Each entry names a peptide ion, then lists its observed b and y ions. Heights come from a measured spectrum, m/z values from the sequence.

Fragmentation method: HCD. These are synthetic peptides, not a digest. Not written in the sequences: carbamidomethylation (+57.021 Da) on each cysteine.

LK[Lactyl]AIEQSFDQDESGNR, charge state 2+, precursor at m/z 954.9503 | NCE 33
175.119 974 y1
314.207 999 b2
385.245 841 b3
433.215 188 y4
562.258 414 y5
627.371 195 b5
677.285 154 y6
805.344 396 y7
920.370 351 y8
1067.439 149 y9
1154.471 484 y10
1282.529 164 y11
1411.572 534 y12
1524.656 180 y13
1595.693 565 y14

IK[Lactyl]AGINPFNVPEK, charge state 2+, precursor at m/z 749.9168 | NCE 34
147.113 258 y1
276.155 107 y2
314.207 851 b2
373.208 957 y3
385.245 334 b3
442.266 255 b4
472.277 176 y4
555.350 59 b5
586.320 150 y5
669.393 84 b6
733.388 87 y6
830.441 702 y7
944.484 425 y8
1027.557 41 b9
1057.568 62 y9
1114.589 376 y10
1185.626 999 y11

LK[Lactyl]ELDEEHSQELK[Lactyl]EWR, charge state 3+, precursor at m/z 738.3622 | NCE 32
175.119 320 y1
314.207 568 b2
361.198 264 y2
443.250 215 b3
490.241 222 y3
574.291 31 y8²⁺
642.820 228 y9²⁺
671.361 35 b5
690.357 182 y4
705.823 40 b11²⁺
707.341 149 y10²⁺
771.863 149 y11²⁺
800.404 4 b6
803.441 114 y5
829.376 321 y12²⁺
862.423 5 b13²⁺
885.918 328 y13²⁺
929.446 19 b7
932.484 96 y6
950.440 999 y14²⁺
1050.498 380 y15²⁺
1060.542 179 y7
1147.574 304 y8
1153.537 57 b9
1284.633 85 y9
1410.638 33 b11
1413.676 7 y10
1542.718 18 y11
1657.745 13 y12

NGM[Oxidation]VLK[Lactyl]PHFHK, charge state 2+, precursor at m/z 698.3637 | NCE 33
147.113 82 y1
284.172 213 y2
431.240 208 y3
489.780 30 y7²⁺
539.314 18 y8²⁺
568.299 189 y4
612.832 28 y9²⁺
641.342 37 y10²⁺
665.352 999 y5
865.468 358 y6
978.552 455 y7
1077.620 207 y8

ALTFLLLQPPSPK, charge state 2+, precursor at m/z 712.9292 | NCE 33
147.113 35 y1
185.128 238 b2
244.166 68 y2
286.176 104 b3
331.198 37 y3
428.250 72 y4
433.245 80 b4
525.303 999 y5
546.329 78 b5
653.362 86 y6
659.413 53 b6
766.446 260 y7
879.530 340 y8
992.614 199 y9
1139.682 48 y10
1240.730 35 y11

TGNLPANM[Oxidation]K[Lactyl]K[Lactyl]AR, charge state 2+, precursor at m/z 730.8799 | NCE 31
159.076 115 b2
175.119 109 y1
246.156 22 y2
273.119 969 b3
386.203 123 b4
446.272 55 y3
454.237 999 y6²⁺
483.256 48 b5
538.282 483 y8²⁺
646.388 74 y4
815.372 11 b8
907.467 43 y6
978.504 36 y7
1075.556 747 y8
1188.641 13 y9

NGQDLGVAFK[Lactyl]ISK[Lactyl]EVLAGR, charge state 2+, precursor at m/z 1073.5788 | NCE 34
172.072 73 b2
175.119 117 y1
232.140 181 y2
300.130 143 b3
303.178 222 y3
415.157 212 b4
416.262 216 y4
515.330 178 y5
528.241 39 b5
585.263 50 b6
644.373 116 y6
684.331 59 b7
755.368 39 b8
844.489 121 y7
902.437 16 b9
931.521 579 y8
1044.605 449 y9
1102.553 11 b10
1244.721 394 y10
1391.789 593 y11
1462.826 999 y12
1561.895 163 y13
1618.916 542 y14
1732.000 81 y15
1847.027 87 y16